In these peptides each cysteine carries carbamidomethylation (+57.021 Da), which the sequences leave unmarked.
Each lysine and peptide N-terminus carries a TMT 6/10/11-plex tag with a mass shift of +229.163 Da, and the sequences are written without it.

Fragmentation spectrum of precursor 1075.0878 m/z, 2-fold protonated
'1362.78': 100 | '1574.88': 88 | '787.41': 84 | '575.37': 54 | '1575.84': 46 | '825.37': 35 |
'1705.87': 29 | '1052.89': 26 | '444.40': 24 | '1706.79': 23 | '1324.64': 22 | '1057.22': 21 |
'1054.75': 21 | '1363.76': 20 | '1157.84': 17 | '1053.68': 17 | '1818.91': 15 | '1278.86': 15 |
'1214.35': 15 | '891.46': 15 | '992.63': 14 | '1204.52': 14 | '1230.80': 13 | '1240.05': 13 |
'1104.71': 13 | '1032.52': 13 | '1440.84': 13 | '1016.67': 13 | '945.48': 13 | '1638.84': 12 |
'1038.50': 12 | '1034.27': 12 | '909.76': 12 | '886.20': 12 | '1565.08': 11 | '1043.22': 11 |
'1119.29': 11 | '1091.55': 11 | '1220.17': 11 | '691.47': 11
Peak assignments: 444.40 [b2], 575.37 [b3], 691.47 [y6], 787.41 [b5], 891.46 [y8], 945.48 [b7], 992.63 [y9], 1091.55 [y10], 1157.84 [b9], 1204.52 [y11], 1230.80 [a10], 1362.78 [y13], 1363.76 [y13 isotope], 1440.84 [b12-H2O], 1574.88 [y15], 1575.84 [y15 isotope], 1705.87 [y16], 1706.79 [y16 isotope], 1818.91 [y17]
Candidates:
- TIMPDGTIVTTVTTVQSR	99%
Calculated monoisotopic mass: 2148.1663 Da
Mass error: -2.4 ppm
Intensity explained: 65%
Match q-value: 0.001
Taxon: Homo sapiens

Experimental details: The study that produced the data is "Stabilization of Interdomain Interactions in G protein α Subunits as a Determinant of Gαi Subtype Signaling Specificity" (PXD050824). The origin of the sample is Homo sapiens. Proximity-labeling proteomics compared the interaction partners of the closely related G protein subunits Gαi1 and Gαi2 to explain why Gαi1 engages targets such as PDZ-RhoGEF more strongly. Labeled proteins were digested on bead, multiplexed with TMT 11-plex and fractionated, so each run mixes all conditions. Proteins were subjected to digestion with trypsin. MS/MS on Orbitrap Fusion, fragmentation by CID. Low-resolution MS/MS; allow 0.5 m/z on fragment masses.